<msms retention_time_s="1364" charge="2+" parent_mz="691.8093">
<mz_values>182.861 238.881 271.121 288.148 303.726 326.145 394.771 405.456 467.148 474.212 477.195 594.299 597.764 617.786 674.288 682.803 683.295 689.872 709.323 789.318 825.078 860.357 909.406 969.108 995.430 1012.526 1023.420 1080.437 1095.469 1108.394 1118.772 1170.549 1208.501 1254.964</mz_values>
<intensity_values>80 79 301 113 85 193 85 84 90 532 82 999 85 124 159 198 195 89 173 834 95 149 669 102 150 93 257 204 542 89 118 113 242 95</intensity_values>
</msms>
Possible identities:
#1 MRADAEDAYGQR (99%)
Mods: none
Theoretical neutral mass: 1381.6045 Da
Precursor error: -0.3 ppm
Backbone bonds with an ion: 8 of 11
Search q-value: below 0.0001
Taxon: Chaetomium thermophilum
Precursor neutral mass: 1381.604 Da
Residues the ladder does not order: M1-R2, A3-D4, A5-E6
Fragment annotation: b2-NH3 271.121, b2 288.148, b4 474.212, y5 594.299, b6 674.288, precursor-H2O²⁺ 682.803, precursor-NH3²⁺ 683.295, y6 709.323, b7 789.318, b8 860.357, y8 909.406, a9 995.430, b9 1023.420, b10 1080.437, y10 1095.469, b11 1208.501

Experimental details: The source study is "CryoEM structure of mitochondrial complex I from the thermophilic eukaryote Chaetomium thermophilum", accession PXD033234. Taxon: Thermochaetoides thermophila. Sample details: material: purified mitochondrial complex I. Protein cleavage by trypsin. Mass spectrometer Orbitrap Fusion Lumos, fragmentation HCD.